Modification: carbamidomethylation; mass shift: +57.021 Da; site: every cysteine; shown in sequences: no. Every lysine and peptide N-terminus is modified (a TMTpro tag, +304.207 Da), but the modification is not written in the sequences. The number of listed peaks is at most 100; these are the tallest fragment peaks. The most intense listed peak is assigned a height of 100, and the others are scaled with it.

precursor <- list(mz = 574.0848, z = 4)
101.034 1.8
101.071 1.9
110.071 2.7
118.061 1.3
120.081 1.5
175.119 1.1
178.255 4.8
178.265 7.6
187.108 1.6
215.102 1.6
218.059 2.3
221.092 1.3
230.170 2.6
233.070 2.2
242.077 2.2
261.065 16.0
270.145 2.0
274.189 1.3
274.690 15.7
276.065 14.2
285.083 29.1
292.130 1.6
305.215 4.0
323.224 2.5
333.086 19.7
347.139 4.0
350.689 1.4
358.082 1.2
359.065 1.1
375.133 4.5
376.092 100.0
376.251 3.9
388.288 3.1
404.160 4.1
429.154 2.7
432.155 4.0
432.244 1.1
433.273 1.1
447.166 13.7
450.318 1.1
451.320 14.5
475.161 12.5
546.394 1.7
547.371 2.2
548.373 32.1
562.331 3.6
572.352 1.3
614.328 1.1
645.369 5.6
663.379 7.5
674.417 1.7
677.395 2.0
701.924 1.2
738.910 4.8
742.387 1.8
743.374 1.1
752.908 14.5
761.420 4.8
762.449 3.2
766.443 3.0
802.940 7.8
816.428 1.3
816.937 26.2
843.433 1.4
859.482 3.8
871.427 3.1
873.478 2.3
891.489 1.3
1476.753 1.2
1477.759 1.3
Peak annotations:
451.32	y1+
548.37	y2+
274.69	y2++
701.92	y9++
766.44	y10++
376.25	b1+
562.33	b2+
663.38	b3+
762.45	b4+
891.49	b5+
752.91	b10++
816.94	b11++
873.48	b12++
645.37	b3-H2O+
101.07	Q immonium
305.22	cleaved tag
Matches: {"AWTVEQLRSEQLPK": "99%"}
Calculated mass: 2292.3087 Da
Intensity explained: 31%
Protein match: Peptidyl-prolyl cis-trans isomerase FKBP3 (Fkbp3, Q62446)
Taxon: Mus musculus
Precursor neutral mass: 2292.310 Da

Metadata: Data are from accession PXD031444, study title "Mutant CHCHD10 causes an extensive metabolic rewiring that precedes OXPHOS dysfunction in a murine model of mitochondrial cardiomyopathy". The sample derives from Mus musculus. Sample conditions: material: heart. The peptides come from proteins digested with trypsin. MS/MS on Orbitrap Fusion Lumos, fragmentation by HCD.